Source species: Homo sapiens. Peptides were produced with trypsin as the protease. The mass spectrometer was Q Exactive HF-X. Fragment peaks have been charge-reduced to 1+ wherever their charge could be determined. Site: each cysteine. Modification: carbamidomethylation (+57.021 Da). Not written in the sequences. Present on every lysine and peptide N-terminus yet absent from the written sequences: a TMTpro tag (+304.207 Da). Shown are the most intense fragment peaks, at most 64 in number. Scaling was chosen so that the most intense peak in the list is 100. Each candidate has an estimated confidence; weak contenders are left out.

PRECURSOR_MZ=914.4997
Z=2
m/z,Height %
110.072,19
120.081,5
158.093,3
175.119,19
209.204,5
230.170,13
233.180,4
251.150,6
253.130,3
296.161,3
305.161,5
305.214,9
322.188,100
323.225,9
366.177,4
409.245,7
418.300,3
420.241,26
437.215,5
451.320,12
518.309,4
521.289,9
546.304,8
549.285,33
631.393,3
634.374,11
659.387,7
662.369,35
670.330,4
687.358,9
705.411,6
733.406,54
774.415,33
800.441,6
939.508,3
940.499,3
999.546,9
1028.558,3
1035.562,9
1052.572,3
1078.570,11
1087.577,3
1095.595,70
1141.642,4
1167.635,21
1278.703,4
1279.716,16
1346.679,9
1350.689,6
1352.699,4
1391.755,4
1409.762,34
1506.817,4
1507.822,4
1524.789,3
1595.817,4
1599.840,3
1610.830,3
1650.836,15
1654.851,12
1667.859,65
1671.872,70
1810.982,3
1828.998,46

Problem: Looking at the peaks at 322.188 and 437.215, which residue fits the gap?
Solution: gap=115.027; residue=aspartate (D); residue mass=115.027

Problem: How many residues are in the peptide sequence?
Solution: The peptide is 13 residues long.

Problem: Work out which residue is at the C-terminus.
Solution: Arginine (R)

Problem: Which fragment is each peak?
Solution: 110.07 is imm H | 120.08 is imm F | 158.09 is y1-NH3 | 175.12 is y1 | 251.15 is int(LH) | 296.16 is int(PPT) | 305.16 is y2-NH3 | 305.21 is cleaved tag | 322.19 is y2 | 366.18 is int(HLD) | 409.25 is int(PPTL) | 420.24 is b1 | 437.22 is y3 | 521.29 is a2 | 546.30 is int(PPTLH) | 549.29 is b2 | 634.37 is a3 | 659.39 is int(PPTLHL) | 662.37 is b3 | 670.33 is y5-NH3 | 687.36 is y5 | 705.41 is a4 | 733.41 is b4 | 800.44 is y6 | 1028.56 is b7 | 1078.57 is y9-NH3 | 1095.60 is y9 | 1141.64 is b8 | 1278.70 is b9 | 1279.72 is y11 | 1506.82 is b11 | 1507.82 is b11 M+1

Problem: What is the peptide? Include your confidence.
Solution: DELAPPTLHLDFR
Chance of being right: 99%
Lower-ranked matches: nothing close

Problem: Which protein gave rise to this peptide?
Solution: Titin (TTN, Q8WZ42), residues 17740 to 17752.

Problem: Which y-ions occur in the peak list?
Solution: y1, y2, y3, y5, y6, y9 and y11.